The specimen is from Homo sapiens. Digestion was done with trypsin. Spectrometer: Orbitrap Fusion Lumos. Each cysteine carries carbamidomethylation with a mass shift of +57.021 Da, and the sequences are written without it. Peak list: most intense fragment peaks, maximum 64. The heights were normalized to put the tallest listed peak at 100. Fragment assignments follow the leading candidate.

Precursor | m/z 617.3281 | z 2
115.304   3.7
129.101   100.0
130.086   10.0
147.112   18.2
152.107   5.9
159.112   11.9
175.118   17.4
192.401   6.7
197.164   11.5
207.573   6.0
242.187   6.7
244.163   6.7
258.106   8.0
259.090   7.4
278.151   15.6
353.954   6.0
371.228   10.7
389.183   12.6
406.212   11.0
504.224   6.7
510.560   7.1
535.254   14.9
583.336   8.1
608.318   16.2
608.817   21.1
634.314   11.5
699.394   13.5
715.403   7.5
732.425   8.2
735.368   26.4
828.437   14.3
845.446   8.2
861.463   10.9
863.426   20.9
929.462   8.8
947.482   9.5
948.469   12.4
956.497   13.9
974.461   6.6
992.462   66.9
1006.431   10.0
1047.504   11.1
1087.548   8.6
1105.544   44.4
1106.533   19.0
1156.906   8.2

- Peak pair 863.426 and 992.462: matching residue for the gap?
  The difference is 129.036, which corresponds to glutamate (E), residue mass 129.043.

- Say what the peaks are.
  y(1)-H2O 129.101, y(1)-NH3 130.086, y(1) 147.112, b(2) 242.187, internal EQ 258.106, y(2) 278.151, b(3) 371.228, y(3)-NH3 389.183, y(3) 406.212, y(4) 535.254, precursor-H2O++ 608.318, precursor-NH3++ 608.817, y(5) 634.314, b(6) 699.394, y(6) 735.368, b(7) 828.437, y(7) 863.426, b(8) 956.497, y(8)-H2O 974.461, y(8) 992.462, b(9) 1087.548, y(9) 1105.544

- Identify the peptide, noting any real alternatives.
  * KLEQTVEQMK (confidence 0.99)

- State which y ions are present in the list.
  y1, y2, y3, y4, y5, y6, y7, y8 and y9.

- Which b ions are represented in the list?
  b2, b3, b6, b7, b8 and b9.

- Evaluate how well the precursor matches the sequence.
  By calculation the m/z is 617.3290, which means an error of -1.5 ppm.

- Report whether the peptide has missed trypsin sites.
  1, C-terminal to K1.